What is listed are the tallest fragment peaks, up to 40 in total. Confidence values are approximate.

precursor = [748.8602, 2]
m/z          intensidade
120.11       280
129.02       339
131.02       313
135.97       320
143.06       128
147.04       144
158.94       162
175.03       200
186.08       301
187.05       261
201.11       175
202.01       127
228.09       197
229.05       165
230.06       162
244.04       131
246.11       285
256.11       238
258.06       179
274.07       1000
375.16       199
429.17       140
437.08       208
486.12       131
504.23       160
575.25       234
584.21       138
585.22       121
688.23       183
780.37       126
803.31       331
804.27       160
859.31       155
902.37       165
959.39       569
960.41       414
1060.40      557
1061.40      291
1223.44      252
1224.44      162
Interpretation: (cam)-TDYTGVDIAEVEK (medium) or TD(cam)YTGVDIAEVEK (very low)
The doubt is over which residue is modified.
Observed mass: 1495.706 Da
Fragment assignments, taking the likeliest candidate: {"274.07": "b2", "959.39": "y9", "1060.40": "y10", "960.41": "y9 M+1", "129.02": "y1-H2O", "803.31": "y7", "135.97": "immonium Y", "131.02": "a1", "1061.40": "y10 M+1", "246.11": "a2", "1223.44": "y11", "256.11": "b2-H2O", "575.25": "y5", "437.08": "b3", "375.16": "y3", "688.23": "y6", "258.06": "y2-H2O", "902.37": "y8", "1224.44": "y11 M+1", "158.94": "b1", "804.27": "y7 M+1", "504.23": "y4", "147.04": "y1", "486.12": "y4-H2O"}

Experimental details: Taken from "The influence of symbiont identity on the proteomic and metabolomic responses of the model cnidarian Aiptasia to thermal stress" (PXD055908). Organism: Exaiptasia diaphana. Experimental condition: material: host tissue fraction (symbionts removed). Digest: trypsin. Setup: Orbitrap Fusion Lumos, HCD. The fragment scans are low resolution (about ±0.5 m/z).